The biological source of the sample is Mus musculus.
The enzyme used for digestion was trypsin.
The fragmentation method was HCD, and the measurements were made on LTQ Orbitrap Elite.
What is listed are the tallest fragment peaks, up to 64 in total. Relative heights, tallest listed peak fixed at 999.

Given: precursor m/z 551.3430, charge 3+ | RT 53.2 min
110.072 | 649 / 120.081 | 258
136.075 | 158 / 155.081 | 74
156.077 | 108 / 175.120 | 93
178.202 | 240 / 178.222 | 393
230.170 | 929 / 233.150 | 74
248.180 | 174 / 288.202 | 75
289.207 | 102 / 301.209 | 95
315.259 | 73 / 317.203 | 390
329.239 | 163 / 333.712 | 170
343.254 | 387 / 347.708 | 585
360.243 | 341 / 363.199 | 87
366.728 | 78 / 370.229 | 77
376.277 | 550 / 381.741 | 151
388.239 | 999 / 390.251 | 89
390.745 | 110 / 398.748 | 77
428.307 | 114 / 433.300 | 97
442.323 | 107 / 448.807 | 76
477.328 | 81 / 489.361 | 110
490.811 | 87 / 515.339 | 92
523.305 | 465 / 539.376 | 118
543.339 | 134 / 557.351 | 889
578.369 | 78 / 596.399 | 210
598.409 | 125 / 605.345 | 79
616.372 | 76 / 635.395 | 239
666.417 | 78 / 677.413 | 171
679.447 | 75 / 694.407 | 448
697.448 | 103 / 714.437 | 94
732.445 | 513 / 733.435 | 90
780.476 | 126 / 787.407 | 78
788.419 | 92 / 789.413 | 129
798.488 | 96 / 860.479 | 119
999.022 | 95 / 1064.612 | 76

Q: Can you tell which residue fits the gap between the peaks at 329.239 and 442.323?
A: The spacing of 113.084 matches leucine or isoleucine (L/I), whose residue mass is 113.084.

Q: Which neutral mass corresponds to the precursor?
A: 1651.007 Da; that is (m/z − 1.00728) times 3.

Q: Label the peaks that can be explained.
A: H immonium 110.072; tag ion 230.170; b1 329.239; b4++ 347.708; y5++ 366.728; y1 376.277; b2 442.323; y2 477.328; b3 557.351; y3 578.369; y4 635.395; a4 666.417; b4 694.407; y5-H2O 714.437; y5 732.445

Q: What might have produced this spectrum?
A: (tmt)-VLDHLIPGTTK(tmt) (99%)

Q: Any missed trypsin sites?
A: Zero.

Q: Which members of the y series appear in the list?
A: y1, y2, y3, y4 and y5.

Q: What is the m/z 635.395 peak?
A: Assignment for m/z 635.395: y4, i.e. the last 4 residues (GTTK), charge 1+.

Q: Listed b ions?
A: b1, b2, b3 and b4.